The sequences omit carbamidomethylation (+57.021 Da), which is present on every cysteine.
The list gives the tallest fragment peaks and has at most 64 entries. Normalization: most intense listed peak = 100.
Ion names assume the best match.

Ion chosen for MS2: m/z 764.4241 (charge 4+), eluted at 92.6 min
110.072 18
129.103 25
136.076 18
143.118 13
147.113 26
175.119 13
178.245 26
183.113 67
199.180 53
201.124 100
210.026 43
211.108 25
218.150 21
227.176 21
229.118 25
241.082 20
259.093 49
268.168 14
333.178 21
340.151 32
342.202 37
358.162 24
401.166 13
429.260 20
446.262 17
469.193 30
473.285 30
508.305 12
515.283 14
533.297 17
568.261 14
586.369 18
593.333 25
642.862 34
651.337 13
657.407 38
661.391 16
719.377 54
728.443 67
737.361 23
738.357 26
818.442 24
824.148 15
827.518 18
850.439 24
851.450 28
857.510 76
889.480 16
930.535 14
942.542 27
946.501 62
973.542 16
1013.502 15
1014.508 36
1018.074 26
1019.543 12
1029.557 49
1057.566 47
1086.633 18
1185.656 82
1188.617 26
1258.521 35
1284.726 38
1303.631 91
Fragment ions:
110.072  immonium H
129.103  y1-H2O
147.113  y1
201.124  a2
211.108  b2-H2O
229.118  b2
268.168  int(PAV)
340.151  b3-H2O
358.162  b3
429.260  y8++
469.193  b4-H2O
515.283  y10++
533.297  y5
568.261  b5-H2O
593.333  y12++
642.862  y13++
661.391  y6
857.510  y8
1018.074  y21++
1029.557  y10
1185.656  y12
1188.617  b11
1284.726  y13
Best hit: EVEEVLLAHPAVLEAAVVGVGDPVKGETVK
Match probability: 90%
Modified residues: none
Elemental formula: C137H228N34O44
Theoretical neutral mass: 3053.6649 Da
Mass error: +0.8 ppm
Explained intensity: 38%
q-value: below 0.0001
Organism: Moorella thermoacetica
Residues whose order the peaks leave open: E1-V2, E4-H9, P10-A11, V12-V17, G19-V20, G21-D22, P23-V24, G26-V29
Probable co-eluting peptide: LIDMDDVAAIAVQR/2 at m/z 765.40, with y1 175.119, b2 227.176, b3 342.202, y4 473.285, y5 586.369, y6 657.407, y7 728.443, y9 942.542, y10 1057.566, y12 1303.631

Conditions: Biological source: Moorella thermoacetica ATCC 39073. Sample details: strain: ATCC 39073. Protein cleavage by trypsin. Instrument used: Orbitrap Fusion Lumos. Fragmentation used: HCD.